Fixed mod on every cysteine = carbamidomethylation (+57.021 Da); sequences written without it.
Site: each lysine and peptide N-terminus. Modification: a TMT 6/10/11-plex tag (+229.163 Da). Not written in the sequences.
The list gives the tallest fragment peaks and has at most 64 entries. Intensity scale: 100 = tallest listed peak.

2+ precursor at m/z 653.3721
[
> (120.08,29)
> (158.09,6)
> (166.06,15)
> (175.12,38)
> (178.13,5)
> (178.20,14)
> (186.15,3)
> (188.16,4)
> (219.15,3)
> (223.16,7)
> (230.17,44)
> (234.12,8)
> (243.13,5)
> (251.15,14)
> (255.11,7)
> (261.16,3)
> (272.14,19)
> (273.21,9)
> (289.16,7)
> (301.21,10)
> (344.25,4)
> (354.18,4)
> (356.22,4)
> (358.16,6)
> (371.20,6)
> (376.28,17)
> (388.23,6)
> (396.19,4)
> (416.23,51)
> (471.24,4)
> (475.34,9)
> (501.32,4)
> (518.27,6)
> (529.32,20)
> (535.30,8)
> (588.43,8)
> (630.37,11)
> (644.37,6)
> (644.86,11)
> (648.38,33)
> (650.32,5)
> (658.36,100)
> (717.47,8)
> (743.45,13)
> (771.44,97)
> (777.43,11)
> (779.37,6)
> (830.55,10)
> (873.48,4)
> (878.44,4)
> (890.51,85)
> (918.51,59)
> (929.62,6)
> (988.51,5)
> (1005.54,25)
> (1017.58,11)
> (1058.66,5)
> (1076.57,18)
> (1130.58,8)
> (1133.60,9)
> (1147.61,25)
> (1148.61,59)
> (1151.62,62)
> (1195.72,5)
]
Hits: {"ADIELFVNR": "99%"}
Modifications: only the fixed ones; Calculated mass: 1304.7291 Da; Precursor error: +0.4 ppm; Share of listed intensity explained: 68%; Taxon: Mus musculus; Measured neutral mass: 1304.730 Da; Residues whose order the peaks leave open: none
Marked peaks: 120.08 [imm. F], 158.09 [y1-NH3], 175.12 [y1], 230.17 [tag ion], 243.13 [int(IE)], 261.16 [int(LF)], 272.14 [y2-NH3], 273.21 [a1], 289.16 [y2], 301.21 [b1], 356.22 [int(IEL)], 358.16 [int(DIE)], 371.20 [y3-NH3], 388.23 [y3], 416.23 [b2], 471.24 [int(DIEL)], 501.32 [a3], 518.27 [y4-NH3], 529.32 [b3], 535.30 [y4], 630.37 [a4], 644.37 [p-H2O++], 644.86 [p-NH3++], 648.38 [y5], 658.36 [b4], 743.45 [a5], 771.44 [b5], 777.43 [y6], 873.48 [y7-NH3], 890.51 [y7], 918.51 [b6], 988.51 [y8-NH3], 1005.54 [y8], 1017.58 [b7]

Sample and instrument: The sample material stems from Mus musculus. Sample conditions: run type: fraction series; material: liver; genotype: Hlcs floxed; time: 24 h fasted; tmt mix: eGFP-injected control and iCre-injected Hlcs liver knockout; fraction: 2. Digestion: trypsin. Measured on Orbitrap Fusion Lumos (HCD).